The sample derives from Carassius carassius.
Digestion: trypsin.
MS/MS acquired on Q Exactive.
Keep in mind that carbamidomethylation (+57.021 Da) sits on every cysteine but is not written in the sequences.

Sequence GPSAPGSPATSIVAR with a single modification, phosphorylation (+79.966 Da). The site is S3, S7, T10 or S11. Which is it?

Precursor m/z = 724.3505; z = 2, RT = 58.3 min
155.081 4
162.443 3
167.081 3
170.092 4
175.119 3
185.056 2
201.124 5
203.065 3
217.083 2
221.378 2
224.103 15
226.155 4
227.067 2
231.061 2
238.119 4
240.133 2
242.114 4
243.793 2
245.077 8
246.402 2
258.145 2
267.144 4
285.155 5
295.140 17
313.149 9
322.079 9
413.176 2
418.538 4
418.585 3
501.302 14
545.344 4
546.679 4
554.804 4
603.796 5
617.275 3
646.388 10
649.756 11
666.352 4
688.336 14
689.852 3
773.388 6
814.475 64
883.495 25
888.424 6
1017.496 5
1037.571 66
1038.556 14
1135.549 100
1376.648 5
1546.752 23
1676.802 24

For y6 at 646.388 and y8 at 814.475, S7 gives a match and placement on T10 gives none. Judged by b4 at 313.149, y12^2 at 603.796 and y11 at 1135.549, the fit is to S7 and not to S3. The signal assigned to y5 at 545.344, y6 at 646.388 and y8 at 814.475 is compatible with S7 and not with S11. Assigned site S7: GPSAPGS[Phospho]PATSIVAR.

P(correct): 99%
Assignments:
- b2, 155.081
- y1, 175.119
- int SI, 201.124
- b3-H2O, 224.103
- b3, 242.114
- a4, 285.155
- b4-H2O, 295.140
- b4, 313.149
- int PGS[Phospho], 322.079
- y5, 545.344
- y12-H3PO4^2, 554.804
- y12^2, 603.796
- y6, 646.388
- y8, 814.475
- y9-H3PO4, 883.495
- y11-H3PO4, 1037.571
- y11, 1135.549